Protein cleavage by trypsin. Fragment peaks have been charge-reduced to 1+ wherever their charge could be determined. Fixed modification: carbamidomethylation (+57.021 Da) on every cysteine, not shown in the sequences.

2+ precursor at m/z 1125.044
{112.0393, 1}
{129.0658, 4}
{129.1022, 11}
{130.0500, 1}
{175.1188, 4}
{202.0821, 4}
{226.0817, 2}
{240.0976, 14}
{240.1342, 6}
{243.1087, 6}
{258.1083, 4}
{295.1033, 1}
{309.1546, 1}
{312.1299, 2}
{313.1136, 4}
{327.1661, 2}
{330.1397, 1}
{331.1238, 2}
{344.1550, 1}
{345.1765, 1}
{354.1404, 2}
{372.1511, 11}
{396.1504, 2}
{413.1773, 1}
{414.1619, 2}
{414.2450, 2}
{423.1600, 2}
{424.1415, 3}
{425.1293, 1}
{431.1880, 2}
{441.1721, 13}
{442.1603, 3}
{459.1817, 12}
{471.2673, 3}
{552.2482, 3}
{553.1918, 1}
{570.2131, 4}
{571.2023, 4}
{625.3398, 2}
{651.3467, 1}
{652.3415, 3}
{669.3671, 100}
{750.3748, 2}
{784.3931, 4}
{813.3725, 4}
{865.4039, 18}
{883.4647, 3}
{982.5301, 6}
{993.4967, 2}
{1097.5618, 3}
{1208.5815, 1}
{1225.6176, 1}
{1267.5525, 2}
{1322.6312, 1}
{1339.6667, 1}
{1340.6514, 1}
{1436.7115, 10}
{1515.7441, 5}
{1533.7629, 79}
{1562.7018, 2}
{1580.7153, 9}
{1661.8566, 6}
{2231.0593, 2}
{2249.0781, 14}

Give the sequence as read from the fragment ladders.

Precursor m/z 1125.044, charge 2+, neutral mass 2248.073 Da.

y series | from C-terminus | start H2O + H+ (19.018):
y1 175.1188: +156.1010 = R
y 414.2450: +239.1262 = residues left unassigned
y 471.2673: +57.0223 = G
y 669.3671: +198.0998 = a gap (could be P + T, in either order)
y 784.3931: +115.0260 = D
y 883.4647: +99.0716 = V
y 982.5301: +99.0654 = V
y 1097.5618: +115.0317 = D
y 1225.6176: +128.0558 = Q
y 1339.6667: +114.0491 = N
y 1436.7115: +97.0448 = P
y 1533.7629: +97.0514 = P
y 1661.8566: +128.0937 = K
Gap between the last y ion and the whole peptide (MH+): 587.22 = residues left unassigned

Series: b; read from: N-terminus; start: a proton (1.007):
b1 130.0500: +129.0427 = a gap consistent with E
b2 258.1083: +128.0583 = Q
b3 372.1511: +114.0428 = N
b4 459.1817: +87.0306 = S
b 813.3725: +354.1908 = residues left unassigned
b 1267.5525: +454.1800 = residues left unassigned
b 1580.7153: +313.1628 = residues left unassigned

Between the cleavages of b 459.1817 and y 1661.8566, by the precursor mass: 129.05 = E

Partial sequence: {129.0427}QNSEKPPNQDVVD{198.0998}G{239.1262}R.

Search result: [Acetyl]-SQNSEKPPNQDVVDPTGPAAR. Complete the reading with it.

129.0427: [Acetyl]-S, 129.043 by calculation
198.0998: PT, 198.100 by calculation
239.1262: PAA, 239.127 by calculation
Calculated mass 2248.072 Da; observed 2248.073 Da.

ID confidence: near certain, 99%
Identified fragments: 669.37 (y7), 1533.76 (y15), 240.10 (b2-H2O), 2249.08 (p), 441.17 (b4-H2O), 459.18 (b4), 372.15 (b3), 1436.71 (y14), 1580.72 (b14), 982.53 (y10), 243.11 (int. QN), 1661.86 (y16), 240.13 (int. PAA), 1515.74 (y15-H2O), 784.39 (y8), 175.12 (y1), 570.21 (b5-H2O), 202.08 (int. NS), 258.11 (b2), 313.11 (int. NSE-H2O), 813.37 (b7), 571.20 (b5-NH3), 442.16 (b4-NH3), 1097.56 (y11), 471.27 (y5), 652.34 (y7-NH3), 883.46 (y9), 354.14 (b3-H2O), 331.12 (int. NSE), 414.25 (y4), 312.13 (int. QNS-H2O), 1267.55 (b11), 1562.70 (b14-H2O), 431.19 (a4), 327.17 (int. TGPA), 1339.67 (y13), 1225.62 (y12), 130.05 (b1), 345.18 (int. SEK), 309.15 (int. PPN), 330.14 (int. QNS), 344.16 (a3), 1322.63 (y13-NH3), 1208.58 (y12-NH3)